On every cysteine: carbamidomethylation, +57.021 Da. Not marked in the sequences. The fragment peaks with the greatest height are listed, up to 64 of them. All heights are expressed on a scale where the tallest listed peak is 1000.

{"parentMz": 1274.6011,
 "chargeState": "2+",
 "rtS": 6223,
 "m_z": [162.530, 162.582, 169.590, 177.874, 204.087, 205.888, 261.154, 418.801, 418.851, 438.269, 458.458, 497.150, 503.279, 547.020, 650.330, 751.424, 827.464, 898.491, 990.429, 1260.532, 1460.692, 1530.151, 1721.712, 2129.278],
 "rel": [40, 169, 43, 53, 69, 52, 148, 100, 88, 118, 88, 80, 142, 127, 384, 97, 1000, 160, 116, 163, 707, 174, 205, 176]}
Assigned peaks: y2 = 261.154 | y4 = 503.279 | y7 = 827.464 | y8 = 898.491 | y14 = 1460.692 | b12 = 1260.532 | b17 = 1721.712 | internal PNIL = 438.269
Peptide: [Gln->pyro-Glu]-QKYGQDATNVGDEGGFAPNILENK, probability 0.90
Monoisotopic mass: 2547.1878 Da | Share of listed intensity explained: 59% | Bonds covered: 6 of 23 | Observed mass: 2547.188 Da | Residues the ladder does not order: Q1-V10, G11-D12, E13-F16, P18-I20, L21-E22, N23-K24

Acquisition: Biological source: Carassius carassius. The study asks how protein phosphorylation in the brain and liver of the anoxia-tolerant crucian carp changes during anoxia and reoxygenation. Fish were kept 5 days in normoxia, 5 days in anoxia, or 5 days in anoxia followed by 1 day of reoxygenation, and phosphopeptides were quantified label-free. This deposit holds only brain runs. Peptides were produced with trypsin as the protease. Analysis was carried out on Q Exactive.